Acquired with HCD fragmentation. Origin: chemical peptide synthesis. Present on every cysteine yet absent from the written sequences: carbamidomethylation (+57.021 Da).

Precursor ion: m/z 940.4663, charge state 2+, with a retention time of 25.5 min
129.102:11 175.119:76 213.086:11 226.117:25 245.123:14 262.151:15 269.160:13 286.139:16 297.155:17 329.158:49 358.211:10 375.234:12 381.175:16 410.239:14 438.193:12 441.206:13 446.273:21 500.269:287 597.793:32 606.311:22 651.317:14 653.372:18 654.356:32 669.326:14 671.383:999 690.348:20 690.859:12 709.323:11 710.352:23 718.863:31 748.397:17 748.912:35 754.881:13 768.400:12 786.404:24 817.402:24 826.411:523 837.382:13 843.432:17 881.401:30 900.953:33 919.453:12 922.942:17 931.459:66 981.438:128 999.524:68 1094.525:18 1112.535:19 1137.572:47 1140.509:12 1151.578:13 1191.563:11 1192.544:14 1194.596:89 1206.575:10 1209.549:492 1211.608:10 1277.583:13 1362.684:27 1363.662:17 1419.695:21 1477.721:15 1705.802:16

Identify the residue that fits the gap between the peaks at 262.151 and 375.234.
The spacing of 113.083 matches leucine or isoleucine (L/I), whose residue mass is 113.084.

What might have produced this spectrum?
LDGSAGPAPDGRDPGAALSR
Estimated confidence: almost certain

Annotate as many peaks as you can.
y7	671.383
y18++	826.411
b13	1209.549
y10++	500.269
y12-NH3	1194.596
y1	175.119
y10	999.524
precursor-H2O++	931.459
internal-DGR	329.158
y7-NH3	654.356
y12-NH3++	597.793
y15++	718.863
b10	881.401
y14-NH3	1362.684
internal-AGP	226.117
y18-H2O++	817.402
y8	786.404
y15-NH3++	710.352
y12++	606.311
y4	446.273
y15-NH3	1419.695
y14++	690.348
y7-H2O	653.372
b12	1094.525
internal-AGPA	297.155
b3	286.139
internal-PAPD	381.175
b19	1705.802
y2	262.151
internal-PGAAL	410.239
b8	669.326
y2-NH3	245.123
b8-H2O	651.317
y3	375.234
y8-H2O	768.400
b16-NH3++	709.323
internal-PD	213.086
y3-NH3	358.211
y12	1211.608